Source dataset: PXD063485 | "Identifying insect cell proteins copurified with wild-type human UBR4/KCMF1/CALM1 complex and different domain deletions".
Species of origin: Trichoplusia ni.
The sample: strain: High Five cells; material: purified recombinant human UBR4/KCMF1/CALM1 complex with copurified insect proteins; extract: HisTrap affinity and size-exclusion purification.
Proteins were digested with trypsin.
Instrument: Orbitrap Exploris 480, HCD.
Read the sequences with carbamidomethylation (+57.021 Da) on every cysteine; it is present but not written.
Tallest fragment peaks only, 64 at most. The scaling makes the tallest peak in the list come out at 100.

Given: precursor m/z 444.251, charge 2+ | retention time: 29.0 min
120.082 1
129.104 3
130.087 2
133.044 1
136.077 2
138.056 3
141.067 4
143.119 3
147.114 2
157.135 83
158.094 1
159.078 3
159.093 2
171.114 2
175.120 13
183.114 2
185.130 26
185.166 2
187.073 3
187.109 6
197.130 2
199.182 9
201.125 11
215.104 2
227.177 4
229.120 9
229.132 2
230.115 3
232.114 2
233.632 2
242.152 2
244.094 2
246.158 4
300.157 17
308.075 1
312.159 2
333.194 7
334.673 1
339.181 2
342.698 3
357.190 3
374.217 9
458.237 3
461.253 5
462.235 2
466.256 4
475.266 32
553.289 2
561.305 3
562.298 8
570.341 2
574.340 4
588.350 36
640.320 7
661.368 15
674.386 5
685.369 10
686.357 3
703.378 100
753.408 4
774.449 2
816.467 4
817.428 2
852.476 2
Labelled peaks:
157.135	a2
158.094	y1-17
175.120	y1
185.130	b2
201.125	internal LD-28
229.120	internal LD
229.132	y2-17
230.115	internal TQ
246.158	y2
300.157	b3
357.190	y3-17
374.217	y3
458.237	y4-17
475.266	y4
570.341	y5-18
588.350	y5
685.369	y6-18
686.357	y6-17
703.378	y6
816.467	y7
Best candidate: ALDLTQAR
Est. probability: 99%
Modifications: none
Chemical formula: C37H66N12O13
Calculated mass: 886.4872 Da
From protein: Dynactin subunit 1 (LOC113492373, A0A7E5VBP3)
Protein's organism: Trichoplusia ni
Neutral mass: 886.487 Da
Order not fixed by the main ion series: none